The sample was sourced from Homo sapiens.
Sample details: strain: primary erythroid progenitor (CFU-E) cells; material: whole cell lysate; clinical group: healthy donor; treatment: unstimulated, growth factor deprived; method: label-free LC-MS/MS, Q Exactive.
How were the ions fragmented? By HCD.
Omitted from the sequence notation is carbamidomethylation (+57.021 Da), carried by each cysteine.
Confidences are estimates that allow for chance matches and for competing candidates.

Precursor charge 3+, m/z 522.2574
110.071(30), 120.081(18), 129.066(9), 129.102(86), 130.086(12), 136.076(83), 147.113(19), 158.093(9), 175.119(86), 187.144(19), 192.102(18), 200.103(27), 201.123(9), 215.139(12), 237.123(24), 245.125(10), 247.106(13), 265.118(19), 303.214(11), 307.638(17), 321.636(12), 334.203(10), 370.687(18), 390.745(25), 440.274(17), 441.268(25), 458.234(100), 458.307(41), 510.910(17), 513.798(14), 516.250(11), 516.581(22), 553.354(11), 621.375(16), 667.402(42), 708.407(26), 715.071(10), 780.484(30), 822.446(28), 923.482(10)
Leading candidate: KDM[+15.9949]NHTNSYGIIR
Confidence: high, 99%
Mods: oxidation on M3
Chemical formula: C65H105N21O22S
Precursor error: +2.5 ppm
Share of listed intensity explained: 37%
Cleavages seen: 6 of 12
Neutral mass: 1563.750 Da
Peak identities: 175.119 [y1]; 458.307 [y4]; 621.375 [y5]; 708.407 [y6]; 822.446 [y7]; 923.482 [y8]; 321.636 [b5²⁺]; 158.093 [y1-NH3]; 516.250 [prec-H2O³⁺]; 516.581 [prec-NH3³⁺]; 110.071 [immonium H]; 136.076 [immonium Y]